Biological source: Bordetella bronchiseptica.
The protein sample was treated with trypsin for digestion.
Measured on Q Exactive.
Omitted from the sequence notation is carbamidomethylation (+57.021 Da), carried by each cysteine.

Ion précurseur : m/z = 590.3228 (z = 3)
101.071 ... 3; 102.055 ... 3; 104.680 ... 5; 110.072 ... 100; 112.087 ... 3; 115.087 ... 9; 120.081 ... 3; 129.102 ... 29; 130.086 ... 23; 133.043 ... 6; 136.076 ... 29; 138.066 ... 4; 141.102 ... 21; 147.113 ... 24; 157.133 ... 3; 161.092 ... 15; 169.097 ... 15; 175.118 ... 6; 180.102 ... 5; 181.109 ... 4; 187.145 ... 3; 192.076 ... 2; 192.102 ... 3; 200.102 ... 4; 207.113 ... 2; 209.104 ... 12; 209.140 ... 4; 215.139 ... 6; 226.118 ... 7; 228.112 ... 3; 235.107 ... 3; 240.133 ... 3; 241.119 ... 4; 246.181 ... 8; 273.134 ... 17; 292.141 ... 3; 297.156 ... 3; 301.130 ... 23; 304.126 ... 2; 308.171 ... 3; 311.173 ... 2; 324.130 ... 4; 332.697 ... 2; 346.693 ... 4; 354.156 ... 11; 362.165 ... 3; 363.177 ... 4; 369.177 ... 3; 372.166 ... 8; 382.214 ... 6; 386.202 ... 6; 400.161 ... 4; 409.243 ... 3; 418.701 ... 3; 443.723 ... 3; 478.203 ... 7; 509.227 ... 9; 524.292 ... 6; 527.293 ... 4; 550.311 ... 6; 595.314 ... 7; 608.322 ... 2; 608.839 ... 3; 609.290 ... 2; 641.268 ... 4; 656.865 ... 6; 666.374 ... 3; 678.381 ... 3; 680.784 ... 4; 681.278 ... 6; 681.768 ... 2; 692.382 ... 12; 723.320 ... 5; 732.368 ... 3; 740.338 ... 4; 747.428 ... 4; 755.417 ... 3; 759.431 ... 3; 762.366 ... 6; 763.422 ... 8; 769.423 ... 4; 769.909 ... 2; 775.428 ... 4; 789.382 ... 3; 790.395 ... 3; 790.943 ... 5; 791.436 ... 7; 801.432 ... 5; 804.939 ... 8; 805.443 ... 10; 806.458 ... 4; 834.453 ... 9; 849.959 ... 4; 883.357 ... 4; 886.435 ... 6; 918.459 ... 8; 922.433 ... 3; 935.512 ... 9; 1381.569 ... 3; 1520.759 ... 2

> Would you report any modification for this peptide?
No, nothing to report.

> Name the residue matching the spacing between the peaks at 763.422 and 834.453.
The separation is 71.031, consistent with alanine (A) at residue mass 71.037.

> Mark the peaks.
161.092 (y2), 386.202 (y4), 935.512 (y9), 169.097 (b2), 240.133 (b3), 524.292 (b5), 311.173 (b6^2), 692.382 (b7), 346.693 (b7^2), 763.422 (b8), 382.214 (b8^2), 834.453 (b9), 656.865 (b13^2), 804.939 (b16^2), 369.177 (y4-NH3), 141.102 (a2), 806.458 (a9), 101.071 (immonium Q), 112.087 (immonium R-NH3), 805.443 (b16^2 M+1)

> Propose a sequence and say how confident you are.
APAQRPAAAPQRPAPQAA - 0.99